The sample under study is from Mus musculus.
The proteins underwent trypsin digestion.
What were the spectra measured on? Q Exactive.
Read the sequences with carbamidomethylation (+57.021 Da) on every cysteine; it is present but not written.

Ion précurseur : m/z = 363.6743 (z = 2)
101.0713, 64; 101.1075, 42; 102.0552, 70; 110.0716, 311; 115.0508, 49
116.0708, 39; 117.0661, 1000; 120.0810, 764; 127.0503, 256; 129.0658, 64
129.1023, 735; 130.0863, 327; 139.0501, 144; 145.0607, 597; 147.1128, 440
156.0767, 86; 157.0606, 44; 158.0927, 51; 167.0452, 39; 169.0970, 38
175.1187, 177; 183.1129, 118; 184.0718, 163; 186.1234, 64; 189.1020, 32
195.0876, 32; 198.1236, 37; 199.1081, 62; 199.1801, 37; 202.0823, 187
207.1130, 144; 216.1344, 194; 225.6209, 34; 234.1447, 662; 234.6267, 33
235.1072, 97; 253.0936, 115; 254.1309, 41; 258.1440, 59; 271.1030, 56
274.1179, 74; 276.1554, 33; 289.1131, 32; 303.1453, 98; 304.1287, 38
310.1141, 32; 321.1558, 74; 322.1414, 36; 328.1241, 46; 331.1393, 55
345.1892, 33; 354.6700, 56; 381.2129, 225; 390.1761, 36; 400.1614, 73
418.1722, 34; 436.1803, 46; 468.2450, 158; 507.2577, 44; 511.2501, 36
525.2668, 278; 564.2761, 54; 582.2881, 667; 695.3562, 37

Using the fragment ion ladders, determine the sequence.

For the precursor at m/z 363.6743 in charge state 2+, the neutral mass is 725.334 Da.

Here is the y series, read from the C-terminus and starting from water plus a proton (19.018):
y1 147.1128: +128.0950 = K
y2 234.1447: +87.0319 = S
y3 381.2129: +147.0682 = F
y4 468.2450: +87.0321 = S
y5 525.2668: +57.0218 = G
y6 582.2881: +57.0213 = G
Remainder from the last y ion to MH+: 144.05 = a gap that fits G + S (order open)

b ions in order from the N-terminus, measured from a proton (1.007):
b2 145.0607: +144.0534 = a gap that fits G + S (order open)
b3 202.0823: +57.0216 = G

Combined: (144.0534 Da)GGSFSK. These steps give only the mass of each gap.

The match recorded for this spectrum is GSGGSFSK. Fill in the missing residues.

Gap 144.0534 -> GS (144.053)
The peptide's calculated mass is 725.334 Da.

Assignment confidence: confident
Annotation: 101.1075 Imm-K, 115.0508 internal GG, 117.0661 a2, 120.0810 Imm-F, 127.0503 b2-H2O, 129.1023 y1-H2O, 130.0863 y1-NH3, 145.0607 b2, 147.1128 y1, 184.0718 b3-H2O, 202.0823 b3, 207.1130 internal SF-CO, 216.1344 y2-H2O, 225.6209 y4-H2O^2, 234.1447 y2, 234.6267 y4^2, 235.1072 internal SF, 254.1309 y5-H2O^2, 289.1131 internal SGGS, 304.1287 internal SFS-H2O, 322.1414 internal SFS, 328.1241 b5-H2O, 354.6700 precursor-H2O^2, 381.2129 y3, 468.2450 y4, 507.2577 y5-H2O, 525.2668 y5, 564.2761 y6-H2O, 582.2881 y6